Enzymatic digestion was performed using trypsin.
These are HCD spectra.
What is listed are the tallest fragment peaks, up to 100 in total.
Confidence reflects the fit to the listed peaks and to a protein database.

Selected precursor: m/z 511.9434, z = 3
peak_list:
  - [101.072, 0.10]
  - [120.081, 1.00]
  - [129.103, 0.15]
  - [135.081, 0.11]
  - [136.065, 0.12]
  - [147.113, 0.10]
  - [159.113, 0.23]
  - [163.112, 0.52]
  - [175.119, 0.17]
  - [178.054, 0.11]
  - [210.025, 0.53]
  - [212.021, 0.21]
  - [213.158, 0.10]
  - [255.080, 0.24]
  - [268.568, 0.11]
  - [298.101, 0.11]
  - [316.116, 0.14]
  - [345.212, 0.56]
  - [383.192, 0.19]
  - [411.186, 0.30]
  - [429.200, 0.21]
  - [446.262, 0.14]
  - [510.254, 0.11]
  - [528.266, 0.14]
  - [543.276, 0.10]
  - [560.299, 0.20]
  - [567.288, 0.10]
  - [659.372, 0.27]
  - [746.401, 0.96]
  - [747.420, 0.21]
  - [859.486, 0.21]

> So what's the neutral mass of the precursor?
From (m/z − 1.00728) × 3 we get 1532.808 Da.

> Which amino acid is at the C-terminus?
The residue is lysine (K).

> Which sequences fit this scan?
1) EADLVFISVNTPTK 0.99

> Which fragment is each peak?
120.081 -> imm. F | 129.103 -> y1-H2O | 147.113 -> y1 | 213.158 -> int LV | 298.101 -> b3-H2O | 316.116 -> b3 | 345.212 -> y3 | 411.186 -> b4-H2O | 429.200 -> b4 | 446.262 -> y4 | 510.254 -> b5-H2O | 528.266 -> b5 | 543.276 -> y5-NH3 | 560.299 -> y5 | 659.372 -> y6 | 746.401 -> y7 | 859.486 -> y8